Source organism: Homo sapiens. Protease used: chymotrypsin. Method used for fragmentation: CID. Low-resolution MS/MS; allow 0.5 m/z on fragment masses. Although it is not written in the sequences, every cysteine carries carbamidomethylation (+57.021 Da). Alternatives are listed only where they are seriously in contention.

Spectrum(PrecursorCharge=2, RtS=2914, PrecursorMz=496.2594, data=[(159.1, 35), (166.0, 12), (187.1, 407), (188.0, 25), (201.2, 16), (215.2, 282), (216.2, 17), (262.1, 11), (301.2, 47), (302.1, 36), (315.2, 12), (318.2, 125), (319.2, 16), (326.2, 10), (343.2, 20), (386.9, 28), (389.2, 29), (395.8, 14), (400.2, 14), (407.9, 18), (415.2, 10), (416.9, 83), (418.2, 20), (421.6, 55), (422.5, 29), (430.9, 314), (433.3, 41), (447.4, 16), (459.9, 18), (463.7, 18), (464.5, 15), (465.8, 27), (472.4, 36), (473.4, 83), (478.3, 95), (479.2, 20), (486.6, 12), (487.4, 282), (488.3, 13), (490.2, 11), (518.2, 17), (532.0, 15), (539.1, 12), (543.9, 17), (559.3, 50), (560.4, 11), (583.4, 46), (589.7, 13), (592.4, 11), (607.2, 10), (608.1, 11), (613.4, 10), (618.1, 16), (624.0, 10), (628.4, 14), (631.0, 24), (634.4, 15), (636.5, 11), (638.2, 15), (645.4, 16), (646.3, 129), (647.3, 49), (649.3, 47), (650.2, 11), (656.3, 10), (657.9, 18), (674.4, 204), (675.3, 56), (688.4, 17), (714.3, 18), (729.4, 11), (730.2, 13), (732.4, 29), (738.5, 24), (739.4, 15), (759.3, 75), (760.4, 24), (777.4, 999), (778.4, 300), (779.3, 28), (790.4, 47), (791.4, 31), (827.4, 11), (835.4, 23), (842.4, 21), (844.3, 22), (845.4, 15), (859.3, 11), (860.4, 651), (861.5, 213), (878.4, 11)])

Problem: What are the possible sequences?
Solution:
1) TIKESDWL, probability 99%

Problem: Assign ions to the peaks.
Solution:
159.1  imm. W
187.1  a2
215.2  b2
318.2  y2
343.2  b3
389.2  y6(2+)
430.9  b7(2+)
433.3  y3
472.4  b4
487.4  precursor-H2O(2+)
559.3  b5
560.4  b5 isotope
646.3  a6
649.3  y5
650.2  y5 isotope
674.4  b6
675.3  b6 isotope
759.3  y6-H2O
777.4  y6
778.4  y6 isotope
842.4  b7-H2O
860.4  b7
861.5  b7 isotope

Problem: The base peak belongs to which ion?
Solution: You are looking at y6 at m/z 777.4, which corresponds to the last 6 residues (KESDWL), charge 1+.

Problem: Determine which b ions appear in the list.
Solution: b2, b3, b4, b5, b6 and b7.

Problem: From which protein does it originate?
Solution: Immunoglobulin heavy constant mu (IGHM, P01871), residues 183 to 190 (other genes whose proteins hold it: 1).

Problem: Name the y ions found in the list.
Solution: y2, y3, y5 and y6.